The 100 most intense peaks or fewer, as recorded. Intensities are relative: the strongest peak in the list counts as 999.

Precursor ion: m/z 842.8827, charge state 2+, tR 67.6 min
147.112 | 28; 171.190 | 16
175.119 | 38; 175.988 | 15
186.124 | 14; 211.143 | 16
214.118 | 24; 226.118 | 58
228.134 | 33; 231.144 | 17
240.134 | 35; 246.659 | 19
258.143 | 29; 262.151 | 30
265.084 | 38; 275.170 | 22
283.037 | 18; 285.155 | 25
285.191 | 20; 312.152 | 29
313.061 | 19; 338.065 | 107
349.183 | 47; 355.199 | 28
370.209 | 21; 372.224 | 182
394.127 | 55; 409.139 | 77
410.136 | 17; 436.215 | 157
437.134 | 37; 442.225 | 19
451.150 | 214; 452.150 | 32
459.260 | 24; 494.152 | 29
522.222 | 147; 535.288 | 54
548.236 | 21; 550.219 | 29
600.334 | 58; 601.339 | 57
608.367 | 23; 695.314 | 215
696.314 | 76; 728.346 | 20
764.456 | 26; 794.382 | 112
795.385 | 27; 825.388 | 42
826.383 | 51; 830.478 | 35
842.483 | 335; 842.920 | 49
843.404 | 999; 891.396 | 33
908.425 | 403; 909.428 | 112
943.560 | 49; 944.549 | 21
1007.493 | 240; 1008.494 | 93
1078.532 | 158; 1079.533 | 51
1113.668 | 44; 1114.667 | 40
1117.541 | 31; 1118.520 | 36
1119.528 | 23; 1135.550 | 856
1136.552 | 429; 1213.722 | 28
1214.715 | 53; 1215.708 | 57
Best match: LC[Trioxidation]EGVGAVNVC[Carbamidomethyl]VSSSR - fairly high, 90%
Mods: trioxidation on C2 and carbamidomethylation on C11
Chemical formula: C65H113N21O27S2
Theoretical neutral mass: 1683.7556 Da
Precursor mass error: -2.8 ppm
Explained intensity: 59%
Cleavages seen: 14 of 15
Order not shown by the fragments: L1-C2
Ions assigned:
175.12,y1
186.12,internal VN-CO
214.12,internal VN
228.13,internal VGA
262.15,y2
265.08,b2
285.16,internal AVN
338.07,internal C[Trioxidation]EG
349.18,y3
394.13,b3
436.22,y4
437.13,internal C[Trioxidation]EGV
451.15,b4
452.15,b4 isotope
522.22,a5
535.29,y5
550.22,b5
695.31,y6
696.31,y6 isotope
794.38,y7
795.39,y7 isotope
891.40,b9
908.43,y8
909.43,y8 isotope
1007.49,y9
1008.49,y9 isotope
1078.53,y10
1079.53,y10 isotope
1117.54,y11-H2O
1118.52,y11-NH3
1119.53,y11-NH3 isotope
1135.55,y11
1136.55,y11 isotope

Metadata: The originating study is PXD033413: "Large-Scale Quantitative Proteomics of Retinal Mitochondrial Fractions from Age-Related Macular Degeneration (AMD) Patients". Taxon: Homo sapiens. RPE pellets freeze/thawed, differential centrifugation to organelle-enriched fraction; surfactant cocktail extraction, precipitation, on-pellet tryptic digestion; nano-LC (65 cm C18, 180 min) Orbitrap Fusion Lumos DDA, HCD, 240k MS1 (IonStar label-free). Experimental condition: material: retinal pigment epithelium, organelle-enriched fraction; clinical group: no AMD (Minnesota Grading System stage 1). Peptides were produced with trypsin as the protease. Recorded on Orbitrap Fusion Lumos.